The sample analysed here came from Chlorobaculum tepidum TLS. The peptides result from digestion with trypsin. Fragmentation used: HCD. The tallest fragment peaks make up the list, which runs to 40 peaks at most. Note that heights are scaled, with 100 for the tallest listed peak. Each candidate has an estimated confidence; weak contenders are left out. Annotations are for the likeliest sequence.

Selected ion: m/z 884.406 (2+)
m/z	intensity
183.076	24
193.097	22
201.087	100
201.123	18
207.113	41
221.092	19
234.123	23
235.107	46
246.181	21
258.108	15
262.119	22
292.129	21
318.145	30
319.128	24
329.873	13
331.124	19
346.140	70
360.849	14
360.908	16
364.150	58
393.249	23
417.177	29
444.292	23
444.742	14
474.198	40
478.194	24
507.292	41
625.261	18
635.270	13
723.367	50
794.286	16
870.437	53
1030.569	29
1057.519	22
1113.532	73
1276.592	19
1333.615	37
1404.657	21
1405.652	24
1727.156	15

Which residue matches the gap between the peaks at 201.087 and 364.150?
The peaks are 163.063 apart, matching tyrosine (Y) with residue mass 163.063.

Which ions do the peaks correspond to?
b2-H2O = 183.076; int. GY-CO = 193.097; b2 = 201.087; int. AY-CO = 207.113; int. GY = 221.092; int. NF-CO = 234.123; int. AY = 235.107; y2 = 246.181; int. NF = 262.119; int. YAG = 292.129; int. SEN = 331.124; b3-H2O = 346.140; b3 = 364.150; y3 = 393.249; b4-H2O = 417.177; b5-H2O = 474.198; int. FSEN = 478.194; y4 = 507.292; y6 = 723.367; y7 = 870.437; y9 = 1113.532; y10 = 1276.592; y11 = 1333.615; y12 = 1404.657; y12 iso1 = 1405.652

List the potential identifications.
EAYAGYGWFSENFVK
How sure: near certain

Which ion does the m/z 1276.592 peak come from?
You are looking at y10 at m/z 1276.592, which corresponds to the last 10 residues (YGWFSENFVK), charge 1+.

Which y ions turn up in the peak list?
y2, y3, y4, y6, y7, y9, y10, y11 and y12.

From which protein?
Glycosyl transferase (CT0224, Q8KFU7), residues 143 to 157.

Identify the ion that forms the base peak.
m/z 201.087 is assigned as b2, that is, the first 2 residues (EA), charge 1+.